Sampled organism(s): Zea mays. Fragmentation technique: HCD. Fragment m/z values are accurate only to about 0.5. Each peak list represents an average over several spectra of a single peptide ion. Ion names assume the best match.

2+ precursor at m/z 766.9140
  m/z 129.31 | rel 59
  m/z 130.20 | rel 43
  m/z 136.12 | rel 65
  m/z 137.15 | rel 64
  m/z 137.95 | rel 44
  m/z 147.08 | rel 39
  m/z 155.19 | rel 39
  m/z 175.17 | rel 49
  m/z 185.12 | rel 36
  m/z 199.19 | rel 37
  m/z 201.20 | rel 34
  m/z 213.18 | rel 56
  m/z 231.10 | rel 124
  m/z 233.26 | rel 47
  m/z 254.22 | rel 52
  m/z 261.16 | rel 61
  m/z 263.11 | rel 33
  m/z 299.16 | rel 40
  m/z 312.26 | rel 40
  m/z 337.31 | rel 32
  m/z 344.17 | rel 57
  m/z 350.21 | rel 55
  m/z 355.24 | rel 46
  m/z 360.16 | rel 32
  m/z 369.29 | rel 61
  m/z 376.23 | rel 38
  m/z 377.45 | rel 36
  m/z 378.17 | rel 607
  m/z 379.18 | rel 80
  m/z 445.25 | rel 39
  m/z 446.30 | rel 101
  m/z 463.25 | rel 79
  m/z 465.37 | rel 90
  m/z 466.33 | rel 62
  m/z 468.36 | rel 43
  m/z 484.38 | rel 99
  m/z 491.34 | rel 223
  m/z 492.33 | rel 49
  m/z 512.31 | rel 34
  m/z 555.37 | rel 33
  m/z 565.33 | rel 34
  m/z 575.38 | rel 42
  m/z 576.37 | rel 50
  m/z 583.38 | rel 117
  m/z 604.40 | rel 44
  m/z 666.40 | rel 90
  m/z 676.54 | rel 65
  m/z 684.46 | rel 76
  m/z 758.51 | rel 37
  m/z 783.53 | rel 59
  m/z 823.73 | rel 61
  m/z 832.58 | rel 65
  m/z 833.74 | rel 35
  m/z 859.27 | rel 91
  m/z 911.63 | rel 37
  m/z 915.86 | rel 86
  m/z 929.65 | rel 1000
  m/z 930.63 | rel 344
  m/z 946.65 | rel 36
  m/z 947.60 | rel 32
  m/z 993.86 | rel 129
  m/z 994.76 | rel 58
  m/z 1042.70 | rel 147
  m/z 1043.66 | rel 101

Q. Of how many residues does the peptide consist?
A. Residues: 14.

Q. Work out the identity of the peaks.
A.
mz,ion
147.08,y1 +K
446.30,y4 +VTV
575.38,y5 +E
676.54,y6 +T
832.58,y8 +GV
929.65,y9 +P
465.37,y9++
1042.70,y10 +L
231.10,b2 +DD
378.17,b3 +F
491.34,b4 +L
604.40,b5 +L
911.63,y9-H2O
213.18,b2-H2O
360.16,b3-H2O
350.21,a3
463.25,a4
576.37,a5
379.18,b3 isotope
492.33,b4 isotope
833.74,y8 isotope
930.63,y9 isotope
1043.66,y10 isotope

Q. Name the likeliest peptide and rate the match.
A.
* DDFLLPGVTEVTVK	high, 99%

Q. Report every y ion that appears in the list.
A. y1, y4, y5, y6, y8, y9 and y10.

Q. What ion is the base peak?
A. Ion: y9. m/z: 929.65. Corresponds to the last 9 residues (PGVTEVTVK), charge 1+.

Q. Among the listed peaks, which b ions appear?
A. b2, b3, b4 and b5.

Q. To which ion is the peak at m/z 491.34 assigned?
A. Peak at m/z 491.34, assigned b4: the first 4 residues (DDFL), charge 1+.